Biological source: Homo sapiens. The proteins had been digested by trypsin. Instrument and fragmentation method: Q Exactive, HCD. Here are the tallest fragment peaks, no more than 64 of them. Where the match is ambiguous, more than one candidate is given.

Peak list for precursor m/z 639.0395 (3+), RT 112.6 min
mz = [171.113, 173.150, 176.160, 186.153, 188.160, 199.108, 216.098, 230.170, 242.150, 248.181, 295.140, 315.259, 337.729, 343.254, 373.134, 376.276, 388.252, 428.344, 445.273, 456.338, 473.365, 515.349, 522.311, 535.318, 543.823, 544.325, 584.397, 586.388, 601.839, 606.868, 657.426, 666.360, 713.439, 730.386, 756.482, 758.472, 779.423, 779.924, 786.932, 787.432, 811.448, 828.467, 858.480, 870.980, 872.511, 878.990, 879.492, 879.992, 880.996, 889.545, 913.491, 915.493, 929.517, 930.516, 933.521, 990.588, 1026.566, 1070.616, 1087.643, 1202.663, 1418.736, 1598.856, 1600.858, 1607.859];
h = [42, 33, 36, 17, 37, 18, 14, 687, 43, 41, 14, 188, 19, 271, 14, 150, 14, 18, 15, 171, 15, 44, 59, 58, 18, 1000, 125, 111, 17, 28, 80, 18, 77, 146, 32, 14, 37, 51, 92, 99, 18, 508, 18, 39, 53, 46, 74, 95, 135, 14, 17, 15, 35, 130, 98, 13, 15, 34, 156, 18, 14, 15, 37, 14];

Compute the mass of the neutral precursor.
M = (m/z − 1.00728) × 3 = 1914.097 Da.

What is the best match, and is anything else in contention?
(+229.16)-ILQEDPTNTAARK(+229.16) (prob. 99%)

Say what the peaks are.
int PT-CO 171.113, int PT 199.108, int TN 216.098, cleaved tag 230.170, int LQ 242.150, a1+ 315.259, y4++ 337.729, b1+ 343.254, int QED 373.134, y1+ 376.276, y5++ 388.252, a2+ 428.344, y6++ 445.273, b2+ 456.338, y2-NH3+ 515.349, y8-H2O++ 535.318, y8++ 544.325, b3+ 584.397, y3-NH3+ 586.388, y9++ 601.839, y4-NH3+ 657.426, y10++ 666.360, b4+ 713.439, y11++ 730.386, y5-NH3+ 758.472, y12++ 786.932, y12++ iso1 787.432, b5+ 828.467, y6-NH3+ 872.511, y6+ 889.545, y7+ 990.588, b7+ 1026.566, y8-NH3+ 1070.616, y8+ 1087.643, y9+ 1202.663

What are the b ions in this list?
b1, b2, b3, b4, b5 and b7.

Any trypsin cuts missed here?
1, after R12.